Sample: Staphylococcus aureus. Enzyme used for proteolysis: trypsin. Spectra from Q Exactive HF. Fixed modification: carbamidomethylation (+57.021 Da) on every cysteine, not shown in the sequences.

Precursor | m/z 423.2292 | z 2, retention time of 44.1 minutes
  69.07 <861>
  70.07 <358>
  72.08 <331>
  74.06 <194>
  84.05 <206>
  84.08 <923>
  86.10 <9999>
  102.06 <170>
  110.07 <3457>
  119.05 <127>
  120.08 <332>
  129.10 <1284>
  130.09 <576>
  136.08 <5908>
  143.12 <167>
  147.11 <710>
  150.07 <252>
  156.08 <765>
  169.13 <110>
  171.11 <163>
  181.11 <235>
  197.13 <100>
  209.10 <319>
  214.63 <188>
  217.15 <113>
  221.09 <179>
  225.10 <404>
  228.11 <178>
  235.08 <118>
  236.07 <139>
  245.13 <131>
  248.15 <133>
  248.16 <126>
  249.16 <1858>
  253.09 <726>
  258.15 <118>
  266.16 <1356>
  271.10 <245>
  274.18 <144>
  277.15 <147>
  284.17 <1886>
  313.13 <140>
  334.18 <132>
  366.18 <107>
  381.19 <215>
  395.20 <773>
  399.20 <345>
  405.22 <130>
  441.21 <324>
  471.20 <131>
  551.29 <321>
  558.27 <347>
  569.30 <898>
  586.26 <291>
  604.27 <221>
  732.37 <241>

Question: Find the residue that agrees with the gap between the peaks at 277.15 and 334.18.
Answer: The gap comes to 57.03. The residue that fits is glycine (G), residue mass 57.02.

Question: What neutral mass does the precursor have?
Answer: It is 844.444 Da, since (m/z − 1.00728) × 2 gives that value.

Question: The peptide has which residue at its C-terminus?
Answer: Residue: lysine (K).

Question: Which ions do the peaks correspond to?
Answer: {"86.10": "imm L/I", "136.08": "imm Y", "110.07": "imm H", "284.17": "y2+", "249.16": "a2+", "266.16": "y2-H2O+", "129.10": "y1-H2O+", "84.08": "imm K-NH3", "569.30": "y5+", "253.09": "DH internal", "147.11": "y1+", "130.09": "y1-NH3+", "225.10": "DH-CO internal", "399.20": "y3+", "551.29": "y5-H2O+", "732.37": "y6+", "381.19": "y3-H2O+", "221.09": "YG internal", "143.12": "GL-CO internal", "171.11": "GL internal", "277.15": "b2+", "334.18": "b3+", "366.18": "LDH internal"}

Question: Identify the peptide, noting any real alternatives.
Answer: IYGLDHK (confidence 0.99)

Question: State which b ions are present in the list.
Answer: b2 and b3.